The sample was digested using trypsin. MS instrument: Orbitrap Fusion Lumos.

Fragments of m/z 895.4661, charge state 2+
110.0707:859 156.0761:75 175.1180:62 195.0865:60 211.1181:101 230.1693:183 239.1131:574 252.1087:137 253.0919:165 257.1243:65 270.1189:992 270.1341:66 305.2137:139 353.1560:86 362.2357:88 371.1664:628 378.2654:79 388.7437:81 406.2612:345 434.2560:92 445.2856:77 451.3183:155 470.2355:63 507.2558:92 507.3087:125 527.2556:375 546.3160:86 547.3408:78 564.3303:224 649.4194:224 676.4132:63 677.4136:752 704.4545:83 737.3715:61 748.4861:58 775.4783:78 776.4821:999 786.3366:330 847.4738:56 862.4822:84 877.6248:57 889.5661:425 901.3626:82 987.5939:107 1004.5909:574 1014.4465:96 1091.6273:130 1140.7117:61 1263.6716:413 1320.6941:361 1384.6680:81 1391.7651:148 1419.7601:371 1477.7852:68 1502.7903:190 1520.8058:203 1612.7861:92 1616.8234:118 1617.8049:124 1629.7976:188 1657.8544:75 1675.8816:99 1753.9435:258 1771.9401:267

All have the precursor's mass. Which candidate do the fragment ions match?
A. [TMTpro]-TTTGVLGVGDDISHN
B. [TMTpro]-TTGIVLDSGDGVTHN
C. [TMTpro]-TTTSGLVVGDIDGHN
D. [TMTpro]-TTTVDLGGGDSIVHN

Candidate B. Matches (b and y ions) = 8 for A, 21 for B, 6 for C and 6 for D.

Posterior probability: 99%
Assigned peaks: 270.1189 -> y2, 371.1664 -> y3, 470.2355 -> y4, 527.2556 -> y5, 786.3366 -> y8, 901.3626 -> y9, 1014.4465 -> y10, 1384.6680 -> y14, 406.2612 -> b1, 507.3087 -> b2, 564.3303 -> b3, 677.4136 -> b4, 776.4821 -> b5, 889.5661 -> b6, 1004.5909 -> b7, 1091.6273 -> b8, 1263.6716 -> b10, 1320.6941 -> b11, 1419.7601 -> b12, 1520.8058 -> b13, 1657.8544 -> b14, 252.1087 -> y2-H2O, 253.0919 -> y2-NH3, 353.1560 -> y3-H2O, 546.3160 -> b3-H2O, 1502.7903 -> b13-H2O, 378.2654 -> a1, 649.4194 -> a4, 748.4861 -> a5, 1391.7651 -> a12, 211.1181 -> int(TH-CO), 239.1131 -> int(TH), 110.0707 -> imm H, 305.2137 -> whole tag